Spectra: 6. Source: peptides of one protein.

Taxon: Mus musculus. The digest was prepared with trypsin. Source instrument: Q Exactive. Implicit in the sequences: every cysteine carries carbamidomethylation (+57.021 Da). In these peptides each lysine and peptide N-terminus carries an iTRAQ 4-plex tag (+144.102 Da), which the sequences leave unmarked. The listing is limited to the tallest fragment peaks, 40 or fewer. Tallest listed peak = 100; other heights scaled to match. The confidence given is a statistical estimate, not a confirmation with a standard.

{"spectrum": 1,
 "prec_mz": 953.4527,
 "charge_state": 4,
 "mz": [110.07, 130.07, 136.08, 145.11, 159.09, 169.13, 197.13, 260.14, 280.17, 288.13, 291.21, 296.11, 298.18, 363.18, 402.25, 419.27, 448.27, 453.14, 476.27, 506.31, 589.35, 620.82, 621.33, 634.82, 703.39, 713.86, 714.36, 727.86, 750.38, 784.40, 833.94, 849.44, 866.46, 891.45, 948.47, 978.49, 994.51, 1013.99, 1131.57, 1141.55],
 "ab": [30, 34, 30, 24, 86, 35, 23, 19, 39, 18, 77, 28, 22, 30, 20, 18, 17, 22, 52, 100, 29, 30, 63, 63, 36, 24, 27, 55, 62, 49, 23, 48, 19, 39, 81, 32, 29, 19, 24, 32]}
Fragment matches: 291.21 -> y1; 419.27 -> y2; 506.31 -> y3; 621.33 -> y4; 750.38 -> y5; 849.44 -> y6; 978.49 -> y7; 1141.55 -> y8; 363.18 -> b2; 476.27 -> b3; 589.35 -> b4; 703.39 -> b5; 866.46 -> b6; 994.51 -> b7; 1131.57 -> b8; 634.82 -> b9^2; 727.86 -> b10^2; 784.40 -> b11^2; 833.94 -> b12^2; 891.45 -> b13^2; 948.47 -> b14^2; 1013.99 -> b15^2; 402.25 -> y2-NH3; 448.27 -> a3; 169.13 -> int(PV-CO); 197.13 -> int(PV); 260.14 -> int(TW-CO); 280.17 -> int(PVT-H2O); 288.13 -> int(TW); 298.18 -> int(PVT); 453.14 -> int(CYE); 110.07 -> H immonium; 136.08 -> Y immonium; 159.09 -> W immonium; 145.11 -> intact tag
Potential peptides:
  SMLLNYQHHWIVDNMPVTWCYEVEDSQK, probability 0.99

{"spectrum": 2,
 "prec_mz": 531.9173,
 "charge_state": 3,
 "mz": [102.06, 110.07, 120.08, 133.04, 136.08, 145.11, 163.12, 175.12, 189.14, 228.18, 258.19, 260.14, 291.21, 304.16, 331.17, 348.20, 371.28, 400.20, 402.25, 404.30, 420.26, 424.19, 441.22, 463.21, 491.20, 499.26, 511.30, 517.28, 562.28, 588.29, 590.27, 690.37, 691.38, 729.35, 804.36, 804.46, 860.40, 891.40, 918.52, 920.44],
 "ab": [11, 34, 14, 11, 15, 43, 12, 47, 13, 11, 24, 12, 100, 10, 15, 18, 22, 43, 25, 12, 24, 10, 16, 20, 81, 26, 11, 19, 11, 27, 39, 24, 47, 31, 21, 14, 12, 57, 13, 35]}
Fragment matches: 175.12 -> y1; 304.16 -> y2; 441.22 -> y3; 588.29 -> y4; 804.36 -> y6; 891.40 -> y7; 260.14 -> b1; 331.17 -> b2; 491.20 -> b3; 590.27 -> b4; 424.19 -> y3-NH3; 463.21 -> a3; 562.28 -> a4; 102.06 -> E immonium; 110.07 -> H immonium; 120.08 -> F immonium; 133.04 -> C(cam) immonium; 145.11 -> intact tag
Potential peptides:
  DACVISSEFHER, probability 0.99

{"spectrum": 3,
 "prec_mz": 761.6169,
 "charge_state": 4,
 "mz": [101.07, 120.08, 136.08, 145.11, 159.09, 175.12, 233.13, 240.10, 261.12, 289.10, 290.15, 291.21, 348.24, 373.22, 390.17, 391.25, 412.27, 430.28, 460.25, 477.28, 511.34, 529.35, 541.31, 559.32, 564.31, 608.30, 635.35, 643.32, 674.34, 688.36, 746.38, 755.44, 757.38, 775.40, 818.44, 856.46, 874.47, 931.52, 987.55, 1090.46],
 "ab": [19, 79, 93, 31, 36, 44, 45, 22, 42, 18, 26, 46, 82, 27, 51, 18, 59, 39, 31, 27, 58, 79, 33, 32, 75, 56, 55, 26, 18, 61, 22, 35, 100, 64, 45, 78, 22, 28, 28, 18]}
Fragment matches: 291.21 -> y1; 348.24 -> y2; 477.28 -> y3; 564.31 -> y4; 635.35 -> y5; 373.22 -> b2; 460.25 -> b3; 559.32 -> b4; 688.36 -> b5; 775.40 -> b6; 874.47 -> b7; 987.55 -> b8; 746.38 -> y6-NH3; 541.31 -> b4-H2O; 757.38 -> b6-H2O; 856.46 -> b7-H2O; 233.13 -> int(PY-CO); 261.12 -> int(PY); 289.10 -> int(CQ); 390.17 -> int(PYE); 101.07 -> Q immonium; 120.08 -> F immonium; 136.08 -> Y immonium; 145.11 -> intact tag
Potential peptides:
  LDSVESVLPYEYTAFDFCQASEGK, probability 0.99

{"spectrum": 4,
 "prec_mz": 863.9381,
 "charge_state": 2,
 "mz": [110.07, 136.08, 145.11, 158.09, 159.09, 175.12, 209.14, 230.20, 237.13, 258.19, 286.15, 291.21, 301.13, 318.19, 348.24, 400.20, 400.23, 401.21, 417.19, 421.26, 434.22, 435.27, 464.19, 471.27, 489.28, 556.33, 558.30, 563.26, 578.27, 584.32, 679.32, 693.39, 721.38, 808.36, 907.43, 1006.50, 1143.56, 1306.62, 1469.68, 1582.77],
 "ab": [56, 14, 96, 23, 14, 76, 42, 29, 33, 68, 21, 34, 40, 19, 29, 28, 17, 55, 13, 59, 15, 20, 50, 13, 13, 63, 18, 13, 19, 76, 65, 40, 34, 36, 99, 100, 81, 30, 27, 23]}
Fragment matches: 175.12 -> y1; 434.22 -> y4; 578.27 -> y6; 679.32 -> y7; 808.36 -> y8; 907.43 -> y9; 1006.50 -> y10; 1143.56 -> y11; 1306.62 -> y12; 1469.68 -> y13; 258.19 -> b1; 421.26 -> b2; 584.32 -> b3; 721.38 -> b4; 158.09 -> y1-NH3; 286.15 -> y3-NH3; 417.19 -> y4-NH3; 230.20 -> a1; 556.33 -> a3; 693.39 -> a4; 209.14 -> int(HV-CO); 237.13 -> int(HV); 301.13 -> int(YH); 400.20 -> int(YHV); 464.19 -> int(YYH); 563.26 -> int(YYHV); 110.07 -> H immonium; 136.08 -> Y immonium; 145.11 -> intact tag
Potential peptides:
  IYYHVVETGSMGAR, probability 0.99

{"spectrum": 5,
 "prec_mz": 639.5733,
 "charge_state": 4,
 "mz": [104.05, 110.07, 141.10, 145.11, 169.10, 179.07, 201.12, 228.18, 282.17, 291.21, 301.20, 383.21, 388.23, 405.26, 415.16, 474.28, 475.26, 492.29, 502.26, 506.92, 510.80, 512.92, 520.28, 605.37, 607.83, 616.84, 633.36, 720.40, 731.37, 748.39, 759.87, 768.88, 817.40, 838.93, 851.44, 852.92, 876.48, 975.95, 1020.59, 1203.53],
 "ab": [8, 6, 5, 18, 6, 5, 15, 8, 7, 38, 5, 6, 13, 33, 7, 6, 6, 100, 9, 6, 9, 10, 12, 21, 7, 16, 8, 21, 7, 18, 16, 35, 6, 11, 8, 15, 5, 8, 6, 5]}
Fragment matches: 291.21 -> y1; 405.26 -> y2; 492.29 -> y3; 605.37 -> y4; 720.40 -> y5; 851.44 -> y6; 282.17 -> b1; 383.21 -> b2; 520.28 -> b3; 633.36 -> b4; 748.39 -> b5; 1020.59 -> b6; 510.80 -> b6^2; 616.84 -> b8^2; 768.88 -> b11^2; 512.92 -> b11^3; 817.40 -> b12^2; 852.92 -> b13^2; 975.95 -> b15^2; 388.23 -> y2-NH3; 474.28 -> y3-H2O; 475.26 -> y3-NH3; 502.26 -> b3-H2O; 607.83 -> b8-H2O^2; 731.37 -> b10-H2O^2; 759.87 -> b11-H2O^2; 141.10 -> int(PA-CO); 169.10 -> int(PA); 201.12 -> int(IS); 415.16 -> int(PAMD); 104.05 -> M immonium; 110.07 -> H immonium; 145.11 -> intact tag
Potential peptides:
  HTHIDKPDCSGPAMDISNK, probability 0.99

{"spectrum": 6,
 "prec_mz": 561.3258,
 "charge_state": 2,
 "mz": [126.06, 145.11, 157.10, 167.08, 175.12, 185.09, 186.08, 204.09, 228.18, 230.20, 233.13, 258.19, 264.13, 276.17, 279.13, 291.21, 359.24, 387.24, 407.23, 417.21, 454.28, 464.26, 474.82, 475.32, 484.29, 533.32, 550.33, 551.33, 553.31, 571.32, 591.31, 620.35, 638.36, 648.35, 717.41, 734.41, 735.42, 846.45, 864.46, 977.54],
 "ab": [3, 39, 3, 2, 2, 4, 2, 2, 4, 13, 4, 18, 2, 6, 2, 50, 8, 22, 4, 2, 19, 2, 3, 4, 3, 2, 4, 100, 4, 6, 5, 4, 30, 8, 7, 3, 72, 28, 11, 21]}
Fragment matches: 291.21 -> y1; 454.28 -> y2; 551.33 -> y3; 638.36 -> y4; 735.42 -> y5; 864.46 -> y6; 258.19 -> b1; 387.24 -> b2; 484.29 -> b3; 571.32 -> b4; 533.32 -> y3-H2O; 620.35 -> y4-H2O; 717.41 -> y5-H2O; 846.45 -> y6-H2O; 553.31 -> b4-H2O; 230.20 -> a1; 359.24 -> a2; 157.10 -> int(PS-CO); 167.08 -> int(PS-H2O); 185.09 -> int(PS); 145.11 -> intact tag
Potential peptides:
  IEPSPYK, probability 0.99

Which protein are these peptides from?
Transmembrane 9 superfamily member 2 (Tm9sf2, P58021).

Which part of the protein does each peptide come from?
LDSVESVLPYEYTAFDFCQASEGK (66-89), IEPSPYK (104-110), SMLLNYQHHWIVDNMPVTWCYEVEDSQK (144-171), DACVISSEFHER (191-202), IYYHVVETGSMGAR (215-228), HTHIDKPDCSGPAMDISNK (241-259).

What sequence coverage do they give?
104 of 662 residues, which is 16%.